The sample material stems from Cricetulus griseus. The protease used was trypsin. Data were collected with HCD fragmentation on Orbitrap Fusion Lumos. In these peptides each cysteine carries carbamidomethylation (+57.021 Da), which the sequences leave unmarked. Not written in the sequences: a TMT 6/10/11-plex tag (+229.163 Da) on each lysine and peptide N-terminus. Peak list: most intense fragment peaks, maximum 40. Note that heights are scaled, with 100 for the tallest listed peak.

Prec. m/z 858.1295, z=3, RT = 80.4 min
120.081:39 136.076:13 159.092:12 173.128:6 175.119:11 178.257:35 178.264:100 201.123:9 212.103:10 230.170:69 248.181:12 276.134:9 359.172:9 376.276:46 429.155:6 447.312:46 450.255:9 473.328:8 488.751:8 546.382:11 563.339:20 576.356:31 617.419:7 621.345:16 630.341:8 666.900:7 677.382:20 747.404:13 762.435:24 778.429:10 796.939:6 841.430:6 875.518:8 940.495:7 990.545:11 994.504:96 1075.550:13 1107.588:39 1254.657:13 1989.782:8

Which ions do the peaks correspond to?
376.28 is y1 | 447.31 is y2 | 576.36 is y3 | 762.44 is y4 | 875.52 is y5 | 990.55 is y6 | 450.26 is b2 | 563.34 is b3 | 677.38 is b4 | 778.43 is b5 | 994.50 is b7 | 1107.59 is b8 | 1254.66 is b9 | 173.13 is internal TV-CO | 201.12 is internal TV | 276.13 is internal FQ | 120.08 is F immonium | 136.08 is Y immonium | 159.09 is W immonium | 230.17 is intact tag

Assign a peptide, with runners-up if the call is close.
YGINTTDIFQTVDLWEAK
Reliability: 0.99

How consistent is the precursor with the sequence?
Theoretical m/z 858.1282; mass error +1.6 ppm.

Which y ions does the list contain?
y1, y2, y3, y4, y5 and y6.

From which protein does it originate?
Transgelin (Tagln2, G3H7Z2), residues 103 to 120.

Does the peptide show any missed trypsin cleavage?
No.